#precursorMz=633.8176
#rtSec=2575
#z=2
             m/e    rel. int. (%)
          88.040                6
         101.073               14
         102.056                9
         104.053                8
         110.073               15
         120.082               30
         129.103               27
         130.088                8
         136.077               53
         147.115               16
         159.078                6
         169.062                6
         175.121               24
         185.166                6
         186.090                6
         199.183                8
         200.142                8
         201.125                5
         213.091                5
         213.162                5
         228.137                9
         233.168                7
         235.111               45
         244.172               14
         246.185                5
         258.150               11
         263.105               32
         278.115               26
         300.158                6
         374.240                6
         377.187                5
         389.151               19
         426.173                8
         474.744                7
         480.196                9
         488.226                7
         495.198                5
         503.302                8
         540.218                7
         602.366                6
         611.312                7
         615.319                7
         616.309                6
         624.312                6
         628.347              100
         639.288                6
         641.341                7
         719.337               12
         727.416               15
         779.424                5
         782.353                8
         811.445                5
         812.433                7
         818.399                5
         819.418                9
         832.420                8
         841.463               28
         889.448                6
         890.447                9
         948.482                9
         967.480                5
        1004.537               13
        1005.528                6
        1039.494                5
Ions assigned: 175.12 -> y1, 628.35 -> y5, 727.42 -> y6, 841.46 -> y7, 1004.54 -> y8, 263.11 -> b2, 426.17 -> b3, 540.22 -> b4, 639.29 -> b5, 611.31 -> y5-NH3, 88.04 -> a1, 235.11 -> a2, 278.12 -> internal-YN, 377.19 -> internal-YNV, 101.07 -> immonium Q, 120.08 -> immonium F, 136.08 -> immonium Y
Peptide call: DFYNVPIQDR [confident, 99%]
Matched intensity: 52%
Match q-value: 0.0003
Species: Homo sapiens
Measured neutral mass: 1265.621 Da
Cleavage: one end was not made by the enzyme
Residues whose order the peaks leave open: D1-F2, P6-D9

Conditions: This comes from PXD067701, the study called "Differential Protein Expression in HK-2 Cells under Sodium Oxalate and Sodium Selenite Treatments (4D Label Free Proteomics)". The origin of the sample is Homo sapiens. Sample details: strain: HK-2; material: cells. The digesting enzyme was trypsin. Tandem mass spectra were obtained on Q Exactive by means of HCD fragmentation.